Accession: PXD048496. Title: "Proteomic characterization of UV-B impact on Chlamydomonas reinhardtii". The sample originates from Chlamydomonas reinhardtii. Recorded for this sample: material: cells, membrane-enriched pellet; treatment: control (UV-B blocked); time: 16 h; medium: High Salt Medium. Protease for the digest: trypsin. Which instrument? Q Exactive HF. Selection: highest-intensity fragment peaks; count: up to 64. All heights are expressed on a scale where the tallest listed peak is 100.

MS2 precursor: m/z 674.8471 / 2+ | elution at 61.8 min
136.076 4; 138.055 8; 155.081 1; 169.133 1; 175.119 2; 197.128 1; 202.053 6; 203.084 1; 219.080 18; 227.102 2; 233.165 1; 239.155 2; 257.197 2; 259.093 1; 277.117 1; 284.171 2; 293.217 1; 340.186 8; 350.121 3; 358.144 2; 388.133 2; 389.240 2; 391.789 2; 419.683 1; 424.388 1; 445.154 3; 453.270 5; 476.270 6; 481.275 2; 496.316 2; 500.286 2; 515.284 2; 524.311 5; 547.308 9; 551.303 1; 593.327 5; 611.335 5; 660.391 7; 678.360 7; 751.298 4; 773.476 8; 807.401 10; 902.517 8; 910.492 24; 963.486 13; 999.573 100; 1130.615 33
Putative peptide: AM(ox)MPELLASIEK
Posterior probability: 0.99
Modifications: oxidation on M2
Elemental formula: C58H101N13O19S2
Calculated mass: 1347.6778 Da
Precursor error: +1.4 ppm
Cleavages seen: 8 of 11
Peak labels:
999.573: y9
1130.615: y10
219.080: b2
547.308: y5
902.517: y8
773.476: y7
340.186: PEL internal
660.391: y6
476.270: y4
611.335: PELLAS internal
524.311: PELLA internal
453.270: PELL internal
350.121: b3
500.286: y9 2+
389.240: y3
227.102: PE internal
358.144: MPE internal
155.081: b2-CH4SO